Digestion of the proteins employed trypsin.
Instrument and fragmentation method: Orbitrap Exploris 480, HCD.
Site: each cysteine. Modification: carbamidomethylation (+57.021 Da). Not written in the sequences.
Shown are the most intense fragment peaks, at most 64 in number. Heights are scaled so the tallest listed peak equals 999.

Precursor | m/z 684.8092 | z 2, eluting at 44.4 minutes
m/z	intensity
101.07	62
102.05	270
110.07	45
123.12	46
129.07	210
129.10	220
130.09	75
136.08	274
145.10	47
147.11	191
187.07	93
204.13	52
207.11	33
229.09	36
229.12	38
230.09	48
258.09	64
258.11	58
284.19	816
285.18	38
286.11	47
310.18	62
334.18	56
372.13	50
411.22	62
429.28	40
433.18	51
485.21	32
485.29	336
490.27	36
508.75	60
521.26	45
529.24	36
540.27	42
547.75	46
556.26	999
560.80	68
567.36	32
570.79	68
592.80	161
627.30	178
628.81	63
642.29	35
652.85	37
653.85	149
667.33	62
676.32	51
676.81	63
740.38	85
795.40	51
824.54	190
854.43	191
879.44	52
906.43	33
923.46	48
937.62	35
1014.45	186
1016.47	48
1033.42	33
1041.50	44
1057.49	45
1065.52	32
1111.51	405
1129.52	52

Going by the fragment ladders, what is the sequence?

The precursor at m/z 684.8092 with charge 2+ has a neutral mass of 1367.604 Da.

y series (read from the C-terminus; start 19.018, water plus a proton):
y1 147.11: +128.09 = K
y2 310.18: +163.07 = Y
y3 411.22: +101.04 = T
y4 540.27: +129.05 = E
y5 627.30: +87.03 = S
y6 740.38: +113.08 = L/I
y7 854.43: +114.05 = N
y8 1014.45: +160.02 = C(+57.02)
y9 1111.51: +97.06 = P
Last y ion to whole peptide (MH+): 257.10 = a gap consistent with A + W, or C(+57.02) + P, or E + Q

b ions in order from the N-terminus, measured from a proton (1.007):
b? 129.07: +128.06 = a gap consistent with Q, or A + G
b? 258.11: +129.04 = E

The steps fix <gap 128.06>EPCNLSETYK, where a mass stands for residues that they leave open. Any L could be I.

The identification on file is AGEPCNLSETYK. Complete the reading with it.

128.06 = AG (calculated 128.059)
Its calculated mass is 1367.603 Da, and the precursor gives 1367.604.

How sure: 99%
Assigned peaks:
a2: 101.07
E immonium: 102.05
b2: 129.07
y1-H2O: 129.10
y1-NH3: 130.09
Y immonium: 136.08
y1: 147.11
GE internal: 187.07
PC internal: 258.09
b3: 258.11
y2: 310.18
PCN internal: 372.13
y3: 411.22
PCNL internal: 485.21
y4: 540.27
y9-NH3++: 547.75
y9++: 556.26
y5: 627.30
y6: 740.38
y7: 854.43
y8: 1014.45
y9: 1111.51
Apparently also in the isolation window: NNGFIPGIKPGKK [z=2] - b2 229.09, b3 286.11, y4 429.28, b4 433.18, y8 824.54, y9 937.62